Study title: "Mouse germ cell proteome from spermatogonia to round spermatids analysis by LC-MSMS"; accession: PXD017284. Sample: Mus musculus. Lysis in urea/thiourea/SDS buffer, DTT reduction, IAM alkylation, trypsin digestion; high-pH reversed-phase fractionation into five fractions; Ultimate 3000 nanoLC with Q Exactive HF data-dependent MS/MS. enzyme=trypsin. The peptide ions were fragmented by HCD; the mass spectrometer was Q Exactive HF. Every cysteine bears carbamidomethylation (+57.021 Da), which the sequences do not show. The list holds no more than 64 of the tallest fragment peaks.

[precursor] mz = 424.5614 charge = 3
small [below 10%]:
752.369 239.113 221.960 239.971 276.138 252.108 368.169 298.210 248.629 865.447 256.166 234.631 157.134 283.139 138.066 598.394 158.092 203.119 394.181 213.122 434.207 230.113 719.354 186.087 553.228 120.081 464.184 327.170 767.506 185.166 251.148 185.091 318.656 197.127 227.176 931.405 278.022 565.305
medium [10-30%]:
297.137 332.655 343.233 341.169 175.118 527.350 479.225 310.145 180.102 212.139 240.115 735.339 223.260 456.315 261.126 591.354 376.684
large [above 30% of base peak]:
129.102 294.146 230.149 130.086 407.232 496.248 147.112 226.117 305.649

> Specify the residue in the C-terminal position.
Lysine, symbol K.

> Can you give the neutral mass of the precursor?
1270.662 Da; that is (m/z − 1.00728) times 3.

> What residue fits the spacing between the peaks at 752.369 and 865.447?
It works out to 113.078, which fits leucine or isoleucine (L/I) (residue mass 113.084).

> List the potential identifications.
KETHNAAIIM(ox)K 98%

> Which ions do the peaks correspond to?
y_1-H2O (129.102), y_2 (294.146), a_2 (230.149), y_1-NH3 (130.086), y_3 (407.232), b_4 (496.248), y_1 (147.112), b_5 2+ (305.649), b_5-NH3 2+ (297.137), b_6-NH3 2+ (332.655), y_3-CH4SO (343.233), b_6 2+ (341.169), y_5-CH4SO (527.350), b_4-NH3 (479.225), b_3 2+ (180.102), b_4-NH3 2+ (240.115), b_7-NH3 (735.339), y_4-CH4SO (456.315), internal IM(ox) (261.126), y_5 (591.354), b_7 2+ (376.684), b_7 (752.369), internal TH (239.113), y_2-H2O (276.138), internal HN (252.108), b_7-NH3 2+ (368.169), internal AII (298.210), b_4 2+ (248.629), b_8 (865.447), internal AAI (256.166), y_6-CH4SO (598.394), internal NA-CO (158.092), internal HNAA (394.181), internal NA (186.087), internal II (227.176)

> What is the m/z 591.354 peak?
The signal at m/z 591.354 corresponds to y_5, namely the last 5 residues (AIIMK), charge 1+.